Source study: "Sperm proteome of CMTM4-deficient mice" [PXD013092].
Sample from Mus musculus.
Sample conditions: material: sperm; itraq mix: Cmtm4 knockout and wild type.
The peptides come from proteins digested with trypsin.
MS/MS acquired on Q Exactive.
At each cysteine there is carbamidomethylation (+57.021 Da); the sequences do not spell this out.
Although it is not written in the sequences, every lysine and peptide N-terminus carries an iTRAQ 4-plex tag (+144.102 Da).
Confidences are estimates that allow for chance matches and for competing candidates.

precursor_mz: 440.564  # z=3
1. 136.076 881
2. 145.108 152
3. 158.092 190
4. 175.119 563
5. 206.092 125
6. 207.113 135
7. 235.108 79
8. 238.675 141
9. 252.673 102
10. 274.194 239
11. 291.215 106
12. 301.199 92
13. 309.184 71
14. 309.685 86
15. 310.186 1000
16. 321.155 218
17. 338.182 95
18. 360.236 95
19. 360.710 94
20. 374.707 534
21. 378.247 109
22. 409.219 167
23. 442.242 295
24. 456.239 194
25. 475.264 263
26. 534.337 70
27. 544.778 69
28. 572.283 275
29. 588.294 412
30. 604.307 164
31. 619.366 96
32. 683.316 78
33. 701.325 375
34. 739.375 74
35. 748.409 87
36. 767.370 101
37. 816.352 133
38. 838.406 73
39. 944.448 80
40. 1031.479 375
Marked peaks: 175.12 -> y1 +R, 338.18 -> y2 +Y, 409.22 -> y3 +A, 572.28 -> y4 +Y, 701.33 -> y5 +E, 816.35 -> y6 +D, 544.78 -> y7^2 +K, 252.67 -> b2^2 +SK, 619.37 -> b3 +D, 310.19 -> b3^2, 748.41 -> b4 +E, 374.71 -> b4^2, 456.24 -> b5^2 +Y, 158.09 -> y1-NH3, 321.16 -> y2-NH3, 683.32 -> y5-H2O, 207.11 -> internal YA-CO, 235.11 -> internal YA, 136.08 -> immonium Y, 145.11 -> cleaved tag
Ranked matches:
1. SKDEYAYR (99%)
Elemental formula: C53[13C]6H90N14[15N]2O18
Theoretical neutral mass: 1318.6761 Da
Protein match: Cystatin E2 (Cstdc2, Q9D264)
Species: Mus musculus
Stretches of unproven order: none